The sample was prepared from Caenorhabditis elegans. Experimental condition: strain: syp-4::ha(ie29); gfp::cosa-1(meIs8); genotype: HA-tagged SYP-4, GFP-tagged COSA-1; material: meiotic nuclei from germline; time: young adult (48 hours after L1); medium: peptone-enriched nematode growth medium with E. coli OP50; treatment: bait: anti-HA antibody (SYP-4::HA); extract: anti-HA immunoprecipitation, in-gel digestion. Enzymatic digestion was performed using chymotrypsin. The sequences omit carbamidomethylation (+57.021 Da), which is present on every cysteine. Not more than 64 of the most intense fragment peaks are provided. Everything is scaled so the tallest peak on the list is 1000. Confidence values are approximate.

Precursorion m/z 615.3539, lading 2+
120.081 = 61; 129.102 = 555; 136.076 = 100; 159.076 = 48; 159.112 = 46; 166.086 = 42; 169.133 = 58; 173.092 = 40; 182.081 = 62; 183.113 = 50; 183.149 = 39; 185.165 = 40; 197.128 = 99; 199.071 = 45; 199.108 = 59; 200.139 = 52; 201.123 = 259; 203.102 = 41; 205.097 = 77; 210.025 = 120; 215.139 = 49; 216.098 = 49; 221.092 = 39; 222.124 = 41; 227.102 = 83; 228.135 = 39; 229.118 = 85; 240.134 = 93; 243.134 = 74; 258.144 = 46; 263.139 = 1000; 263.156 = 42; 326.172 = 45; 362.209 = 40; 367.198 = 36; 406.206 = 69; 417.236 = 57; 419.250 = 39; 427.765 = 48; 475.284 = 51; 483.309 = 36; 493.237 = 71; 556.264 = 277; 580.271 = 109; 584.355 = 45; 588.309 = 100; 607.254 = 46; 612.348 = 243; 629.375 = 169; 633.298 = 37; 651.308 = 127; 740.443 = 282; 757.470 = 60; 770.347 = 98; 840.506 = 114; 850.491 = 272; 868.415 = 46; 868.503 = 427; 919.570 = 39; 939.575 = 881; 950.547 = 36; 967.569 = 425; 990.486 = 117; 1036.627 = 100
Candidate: GVRGIEKQVPF
Chance of being right: 99%
Molecular formula: C56H92N16O15 | Error: +0.4 ppm | Share of listed intensity explained: 62% | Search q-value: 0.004 | Termini: one end was not made by the enzyme | Residues the ladder does not order: G1-I5
Annotated peaks:
120.081 = 61 [immonium F]; 129.102 = 555 [a2]; 136.076 = 100 [unassigned]; 159.076 = 48 [unassigned]; 159.112 = 46 [unassigned]; 166.086 = 42 [y1]; 169.133 = 58 [internal VP-CO]; 173.092 = 40 [unassigned]; 182.081 = 62 [unassigned]; 183.113 = 50 [unassigned]; 183.149 = 39 [unassigned]; 185.165 = 40 [unassigned]; 197.128 = 99 [internal VP]; 199.071 = 45 [unassigned]; 199.108 = 59 [unassigned]; 200.139 = 52 [internal QV-CO]; 201.123 = 259 [unassigned]; 203.102 = 41 [unassigned]; 205.097 = 77 [unassigned]; 210.025 = 120 [unassigned]; 215.139 = 49 [internal IE-CO]; 216.098 = 49 [unassigned]; 221.092 = 39 [unassigned]; 222.124 = 41 [unassigned]; 227.102 = 83 [unassigned]; 228.135 = 39 [internal QV]; 229.118 = 85 [unassigned]; 240.134 = 93 [internal EK-H2O]; 243.134 = 74 [internal IE]; 258.144 = 46 [internal EK]; 263.139 = 1000 [y2]; 263.156 = 42 [unassigned]; 326.172 = 45 [unassigned]; 362.209 = 40 [y3]; 367.198 = 36 [unassigned]; 406.206 = 69 [unassigned]; 417.236 = 57 [unassigned]; 419.250 = 39 [unassigned]; 427.765 = 48 [unassigned]; 475.284 = 51 [b9-H2O²⁺]; 483.309 = 36 [b5]; 493.237 = 71 [unassigned]; 556.264 = 277 [unassigned]; 580.271 = 109 [unassigned]; 584.355 = 45 [a6]; 588.309 = 100 [unassigned]; 607.254 = 46 [unassigned]; 612.348 = 243 [b6]; 629.375 = 169 [unassigned]; 633.298 = 37 [unassigned]; 651.308 = 127 [unassigned]; 740.443 = 282 [b7]; 757.470 = 60 [unassigned]; 770.347 = 98 [unassigned]; 840.506 = 114 [a8]; 850.491 = 272 [b8-H2O]; 868.415 = 46 [unassigned]; 868.503 = 427 [b8]; 919.570 = 39 [unassigned]; 939.575 = 881 [a9]; 950.547 = 36 [b9-NH3]; 967.569 = 425 [b9]; 990.486 = 117 [unassigned]; 1036.627 = 100 [unassigned]